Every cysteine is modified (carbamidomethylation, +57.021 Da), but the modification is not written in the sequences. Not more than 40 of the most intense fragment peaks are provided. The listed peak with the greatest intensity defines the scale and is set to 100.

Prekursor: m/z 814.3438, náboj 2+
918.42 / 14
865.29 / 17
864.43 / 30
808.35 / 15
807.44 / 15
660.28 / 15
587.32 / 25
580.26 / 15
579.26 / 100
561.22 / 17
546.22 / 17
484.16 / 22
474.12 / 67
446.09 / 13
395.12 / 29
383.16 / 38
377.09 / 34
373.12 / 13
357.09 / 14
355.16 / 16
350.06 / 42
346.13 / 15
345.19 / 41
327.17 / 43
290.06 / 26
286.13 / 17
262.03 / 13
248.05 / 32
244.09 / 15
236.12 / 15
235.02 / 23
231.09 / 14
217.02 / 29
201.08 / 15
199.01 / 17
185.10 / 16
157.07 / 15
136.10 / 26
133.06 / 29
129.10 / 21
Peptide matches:
1. YADLTEDQLPSCES: 0.90
Molecular formula: C67H102N16O29S | Theoretical neutral mass: 1626.6719 Da | Matched intensity: 32% | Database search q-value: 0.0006 | Observed mass: 1626.673 Da | Stretches of unproven order: Y1-D3, L4-D7, Q8-L9, P10-S11, C12-S14
Fragment assignments: y5 = 579.26; b3 = 350.06; y3-H2O = 377.09; b2-H2O or y2-H2O = 217.02; y3 = 395.12; y2 or b2 = 235.02; b5-H2O = 546.22; y5-H2O = 561.22; b7 = 808.35; y5 isotope = 580.26

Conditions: Proteins were cut into peptides with trypsin. Ions fragmented via HCD. Fragments were measured at unit resolution, so match them within 0.5 m/z.